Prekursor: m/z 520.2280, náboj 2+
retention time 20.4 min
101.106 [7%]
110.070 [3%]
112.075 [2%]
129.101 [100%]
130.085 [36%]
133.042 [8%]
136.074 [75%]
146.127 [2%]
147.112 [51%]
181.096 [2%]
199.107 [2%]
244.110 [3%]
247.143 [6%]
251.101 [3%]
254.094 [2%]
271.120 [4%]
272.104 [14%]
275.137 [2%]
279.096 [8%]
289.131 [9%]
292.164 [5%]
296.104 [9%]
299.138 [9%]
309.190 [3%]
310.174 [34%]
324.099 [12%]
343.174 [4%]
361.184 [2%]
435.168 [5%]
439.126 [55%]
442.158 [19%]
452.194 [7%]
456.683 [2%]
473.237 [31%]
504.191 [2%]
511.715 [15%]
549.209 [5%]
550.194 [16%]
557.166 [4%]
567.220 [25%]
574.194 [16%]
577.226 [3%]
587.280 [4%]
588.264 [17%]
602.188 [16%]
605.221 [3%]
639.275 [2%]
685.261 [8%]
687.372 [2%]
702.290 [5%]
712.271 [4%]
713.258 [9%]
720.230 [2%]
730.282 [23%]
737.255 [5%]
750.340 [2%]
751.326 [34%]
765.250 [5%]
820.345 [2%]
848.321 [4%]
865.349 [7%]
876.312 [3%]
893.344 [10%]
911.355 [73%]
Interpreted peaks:
147.11: y1 +K
310.17: y2 +Y
473.24: y3 +Y
588.26: y4 +D
751.33: y5 +Y
911.36: y6 +C(+57.02)
289.13: b2 +KC(+57.02)
452.19: b3 +Y
567.22: b4 +D
730.28: b5 +Y
893.34: b6 +Y
129.10: y1-H2O
130.09: y1-NH3
292.16: y2-H2O
271.12: b2-H2O
272.10: b2-NH3
435.17: b3-NH3
549.21: b4-H2O
550.19: b4-NH3
712.27: b5-H2O
713.26: b5-NH3
876.31: b6-NH3
101.11: a1
702.29: a5
865.35: a6
511.72: precursor-NH3 2+
251.10: internal-YD-CO
279.10: internal-YD
296.10: internal-C(+57.02)Y-CO
324.10: internal-C(+57.02)Y
439.13: internal-C(+57.02)YD
442.16: internal-YDY
602.19: internal-C(+57.02)YDY
605.22: internal-YDYY
133.04: immonium C(cam)
136.07: immonium Y
Candidate: KC(+57.02)YDYYK
Estimated confidence: 99%
Mods: carbamidomethylation on C2; Elemental formula: C48H66N10O14S; Error: -6.4 ppm; Matched intensity: 88%; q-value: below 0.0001; Protein match: Undecaprenyl-diphosphatase (uppP, Q9RB37); Location: 192-198; Protein's organism: Flavobacterium johnsoniae; Neutral mass: 1038.441 Da; Residues whose order the peaks leave open: none

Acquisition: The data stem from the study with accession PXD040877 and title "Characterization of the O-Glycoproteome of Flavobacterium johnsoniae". The sample was sourced from Flavobacterium johnsoniae UW101. Sample details: strain: UW101; material: soluble fraction; extract: SDS-PAGE gel bands, trypsin digest. Digestion was done with trypsin. Mass spectrometer: Orbitrap Fusion Lumos.